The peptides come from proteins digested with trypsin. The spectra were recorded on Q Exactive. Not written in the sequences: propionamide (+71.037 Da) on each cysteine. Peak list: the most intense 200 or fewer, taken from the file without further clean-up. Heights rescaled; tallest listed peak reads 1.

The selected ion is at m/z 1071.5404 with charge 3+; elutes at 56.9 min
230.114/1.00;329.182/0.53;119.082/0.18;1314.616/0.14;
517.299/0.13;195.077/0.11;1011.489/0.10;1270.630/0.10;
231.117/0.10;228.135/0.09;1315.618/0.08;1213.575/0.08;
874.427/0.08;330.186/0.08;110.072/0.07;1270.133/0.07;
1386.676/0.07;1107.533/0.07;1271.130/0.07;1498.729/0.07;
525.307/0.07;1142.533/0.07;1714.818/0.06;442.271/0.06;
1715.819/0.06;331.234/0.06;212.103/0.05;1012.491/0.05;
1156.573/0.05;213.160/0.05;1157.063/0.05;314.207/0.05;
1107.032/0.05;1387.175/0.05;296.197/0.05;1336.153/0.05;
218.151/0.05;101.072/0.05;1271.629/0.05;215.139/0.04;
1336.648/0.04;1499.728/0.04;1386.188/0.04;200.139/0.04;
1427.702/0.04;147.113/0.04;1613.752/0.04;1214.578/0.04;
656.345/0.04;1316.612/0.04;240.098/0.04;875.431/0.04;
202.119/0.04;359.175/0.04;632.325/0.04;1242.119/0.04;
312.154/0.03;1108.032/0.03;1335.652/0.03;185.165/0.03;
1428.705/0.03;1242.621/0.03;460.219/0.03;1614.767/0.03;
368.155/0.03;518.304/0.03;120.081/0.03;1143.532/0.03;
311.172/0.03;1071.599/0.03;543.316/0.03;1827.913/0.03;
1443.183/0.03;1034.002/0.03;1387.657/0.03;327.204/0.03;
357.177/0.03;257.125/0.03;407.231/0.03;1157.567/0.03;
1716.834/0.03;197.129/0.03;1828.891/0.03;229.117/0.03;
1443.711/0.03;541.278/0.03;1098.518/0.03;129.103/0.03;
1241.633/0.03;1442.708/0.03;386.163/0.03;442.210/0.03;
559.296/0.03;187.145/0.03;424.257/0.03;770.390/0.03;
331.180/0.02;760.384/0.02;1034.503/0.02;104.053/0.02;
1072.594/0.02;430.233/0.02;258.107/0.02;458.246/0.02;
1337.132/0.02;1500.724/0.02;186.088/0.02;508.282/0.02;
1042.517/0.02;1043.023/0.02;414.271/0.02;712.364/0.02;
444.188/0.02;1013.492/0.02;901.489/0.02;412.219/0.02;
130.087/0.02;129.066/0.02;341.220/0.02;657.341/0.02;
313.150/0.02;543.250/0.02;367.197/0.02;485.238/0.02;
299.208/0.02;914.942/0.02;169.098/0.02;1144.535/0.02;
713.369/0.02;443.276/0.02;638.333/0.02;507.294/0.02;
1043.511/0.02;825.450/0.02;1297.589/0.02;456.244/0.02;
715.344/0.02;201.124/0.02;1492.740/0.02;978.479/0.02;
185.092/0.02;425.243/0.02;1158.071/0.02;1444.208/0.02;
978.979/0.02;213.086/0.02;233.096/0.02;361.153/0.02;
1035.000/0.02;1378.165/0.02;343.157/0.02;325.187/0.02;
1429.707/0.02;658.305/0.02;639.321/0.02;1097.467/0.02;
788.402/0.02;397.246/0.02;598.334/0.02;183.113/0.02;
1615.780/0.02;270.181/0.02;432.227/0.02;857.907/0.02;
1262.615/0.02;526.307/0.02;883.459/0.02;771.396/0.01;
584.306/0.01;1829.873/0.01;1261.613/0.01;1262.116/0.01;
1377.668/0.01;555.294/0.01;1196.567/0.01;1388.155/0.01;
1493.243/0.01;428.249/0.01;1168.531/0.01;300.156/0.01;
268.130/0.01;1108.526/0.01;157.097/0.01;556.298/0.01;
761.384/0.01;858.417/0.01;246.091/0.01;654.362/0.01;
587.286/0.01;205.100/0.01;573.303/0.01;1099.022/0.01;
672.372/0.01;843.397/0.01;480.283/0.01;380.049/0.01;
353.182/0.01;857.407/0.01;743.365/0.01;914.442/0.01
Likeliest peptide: TQVLTMGGLVEQQLTDAITAMHNQDGELAK, 99%
Elemental formula: C135H226N38O48S2
Calculated monoisotopic mass: 3211.5853 Da
Precursor mass error: +4.4 ppm
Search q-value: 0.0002
Observed mass: 3211.599 Da
Order taken from the database: T1-Q2, G26-E27
Annotated peaks: y1 +K at 147.11; y2 +A at 218.15; y3 +L at 331.23; y5 +GE at 517.30; y6 +D at 632.33; y7 +Q at 760.38; y8 +N at 874.43; y9 +H at 1011.49; y10 +M at 1142.53; y11 +A at 1213.58; y12 +T at 1314.62; y13 +I at 1427.70; y14 +A at 1498.73; y15 +D at 1613.75; y16 +T at 1714.82; y16^2+ at 857.91; y17 +L at 1827.91; y17^2+ at 914.44; y18^2+ +Q at 978.48; y19^2+ +Q at 1042.52; y20^2+ +E at 1107.03; y21^2+ +V at 1156.57; y23^2+ +GL at 1241.63; y24^2+ +G at 1270.13; y25^2+ +M at 1335.65; y26^2+ +T at 1386.19; y27^2+ +L at 1442.71; b2 +TQ at 230.11; b3 +V at 329.18; b4 +L at 442.27; b5 +T at 543.32; b8 +MGG at 788.40; b9 +L at 901.49; y1-18 at 129.10; y1-17 at 130.09; y2-18 at 200.14; y2-17 at 201.12; y3-17 at 314.21; y7-17 at 743.37; y8-17 at 857.41; y12-17 at 1297.59; y19-17^2+ at 1034.00; y20-17^2+ at 1098.52; y24-17^2+ at 1261.61; y26-17^2+ at 1377.67; b2-18 at 212.10; b2-17 at 213.09; b3-18 at 311.17; b3-17 at 312.15; b4-18 at 424.26; b4-17 at 425.24; b5-18 at 525.31; b6-18 at 656.35; b8-18 at 770.39; b9-18 at 883.46; a2 at 202.12; a4 at 414.27; internal-VL-28 at 185.17; internal-LT-28 at 187.15; internal-LT-18 at 197.13; internal-TM-28 at 205.10; internal-VL at 213.16; internal-LT at 215.14; internal-QV at 228.14; internal-VE at 229.12; internal-TM at 233.10; internal-EQ-18 at 240.10; internal-MGG at 246.09; internal-QQ at 257.13; internal-EQ at 258.11; internal-GLV at 270.18; internal-DAI at 300.16; internal-GGLV at 327.20; internal-QVL at 341.22; internal-VEQ at 357.18; internal-MGGL at 359.18; internal-VEQQ at 485.24; Imm-Q at 101.07; Imm-M at 104.05; Imm-H at 110.07; b2 13C at 231.12; b3 13C at 330.19; b4 13C at 443.28; y5 13C at 518.30; b5-18 13C at 526.31; y7 13C at 761.38; b8-18 13C at 771.40; y16^2+ 13C at 858.42; y8 13C at 875.43; y17^2+ 13C at 914.94; y18^2+ 13C at 978.98; y9 13C at 1012.49; y9 13C2 at 1013.49; y19-17^2+ 13C at 1034.50; y19-17^2+ 13C2 at 1035.00; y19^2+ 13C at 1043.02; y20-17^2+ 13C at 1099.02; y20^2+ 13C at 1107.53; y20^2+ 13C2 at 1108.03; y20^2+ 13C3 at 1108.53; y10 13C at 1143.53; y10 13C2 at 1144.54; y11 13C at 1214.58; y24-17^2+ 13C at 1262.12; y24-17^2+ 13C2 at 1262.62; y24^2+ 13C at 1270.63; y24^2+ 13C2 at 1271.13; y24^2+ 13C3 at 1271.63; y12 13C at 1315.62; y12 13C2 at 1316.61; y25^2+ 13C at 1336.15; y25^2+ 13C2 at 1336.65; y26-17^2+ 13C at 1378.17; y13 13C at 1428.71; y13 13C2 at 1429.71; y14 13C at 1499.73; y14 13C2 at 1500.72; y15 13C at 1614.77; y15 13C2 at 1615.78; y16 13C at 1715.82; y16 13C2 at 1716.83